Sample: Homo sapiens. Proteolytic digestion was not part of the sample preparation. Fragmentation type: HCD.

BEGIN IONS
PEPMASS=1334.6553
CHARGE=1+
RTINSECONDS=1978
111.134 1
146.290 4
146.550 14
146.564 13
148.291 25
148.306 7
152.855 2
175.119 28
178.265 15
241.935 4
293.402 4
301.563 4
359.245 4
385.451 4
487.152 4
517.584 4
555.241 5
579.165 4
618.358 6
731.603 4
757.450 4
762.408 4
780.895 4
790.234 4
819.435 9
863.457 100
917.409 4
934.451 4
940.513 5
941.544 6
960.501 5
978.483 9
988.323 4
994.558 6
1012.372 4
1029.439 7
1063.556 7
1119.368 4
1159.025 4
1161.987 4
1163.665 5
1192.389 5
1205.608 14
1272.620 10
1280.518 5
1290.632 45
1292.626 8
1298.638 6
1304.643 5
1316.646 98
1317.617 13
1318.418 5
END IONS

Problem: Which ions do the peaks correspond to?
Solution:
175.119 y1
359.245 y3
618.358 y6
762.408 y8
863.457 y9
978.483 y10
1205.608 y12
1029.439 b11-H2O
1316.646 prec-H2O
1317.617 prec-NH3

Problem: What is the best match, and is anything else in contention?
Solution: EVQDTSGGTTALR
ID confidence: 99%
Other contenders: none close

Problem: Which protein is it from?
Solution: DNA damage-binding protein 1 (DDB1, Q16531), residues 741 to 753.

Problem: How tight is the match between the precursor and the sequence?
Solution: The computed m/z is 1334.6546; the error is therefore +0.5 ppm.